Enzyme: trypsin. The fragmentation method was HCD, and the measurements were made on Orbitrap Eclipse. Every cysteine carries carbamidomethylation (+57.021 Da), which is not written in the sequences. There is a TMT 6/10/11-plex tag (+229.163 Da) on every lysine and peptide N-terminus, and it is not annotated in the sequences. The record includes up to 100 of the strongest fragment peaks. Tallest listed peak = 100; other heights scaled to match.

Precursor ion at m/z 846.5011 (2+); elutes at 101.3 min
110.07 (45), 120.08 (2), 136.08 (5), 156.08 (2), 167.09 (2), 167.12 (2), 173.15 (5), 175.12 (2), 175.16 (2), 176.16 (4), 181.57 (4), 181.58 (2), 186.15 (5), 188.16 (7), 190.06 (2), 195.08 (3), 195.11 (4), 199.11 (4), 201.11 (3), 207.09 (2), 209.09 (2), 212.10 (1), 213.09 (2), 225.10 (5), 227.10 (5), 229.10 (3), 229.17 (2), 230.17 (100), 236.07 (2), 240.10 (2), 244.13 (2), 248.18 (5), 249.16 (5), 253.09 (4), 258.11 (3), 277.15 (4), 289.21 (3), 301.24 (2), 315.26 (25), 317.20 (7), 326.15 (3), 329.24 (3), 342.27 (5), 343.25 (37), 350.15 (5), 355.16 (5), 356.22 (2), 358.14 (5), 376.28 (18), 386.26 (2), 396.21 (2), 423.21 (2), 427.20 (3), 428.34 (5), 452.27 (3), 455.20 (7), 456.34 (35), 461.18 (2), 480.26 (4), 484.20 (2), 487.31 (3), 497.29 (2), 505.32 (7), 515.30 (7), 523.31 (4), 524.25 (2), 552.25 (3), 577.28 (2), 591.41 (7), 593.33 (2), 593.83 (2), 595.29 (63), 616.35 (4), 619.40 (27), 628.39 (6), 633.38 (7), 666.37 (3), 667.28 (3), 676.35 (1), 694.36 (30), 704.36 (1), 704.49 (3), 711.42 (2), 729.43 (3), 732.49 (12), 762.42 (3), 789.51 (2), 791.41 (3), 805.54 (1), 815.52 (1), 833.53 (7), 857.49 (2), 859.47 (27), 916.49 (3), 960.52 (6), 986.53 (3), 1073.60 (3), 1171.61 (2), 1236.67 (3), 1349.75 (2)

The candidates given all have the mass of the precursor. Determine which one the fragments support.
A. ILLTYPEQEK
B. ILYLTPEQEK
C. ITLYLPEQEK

(B)
Matched b and y fragment ions: 10 for A, 14 for B and 8 for C.

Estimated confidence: 99%
Ions assigned:
136.08: imm. Y
230.17: intact tag
315.26: a1
343.25: b1
355.16: int PEQ
376.28: y1
428.34: a2
456.34: b2
484.20: int PEQE
487.31: y2-H2O
505.32: y2
591.41: a3
616.35: y3-NH3
619.40: b3
633.38: y3
704.49: a4
732.49: b4
762.42: y4
805.54: a5
815.52: b5-H2O
833.53: b5
859.47: y5
960.52: y6
1073.60: y7
1236.67: y8
1349.75: y9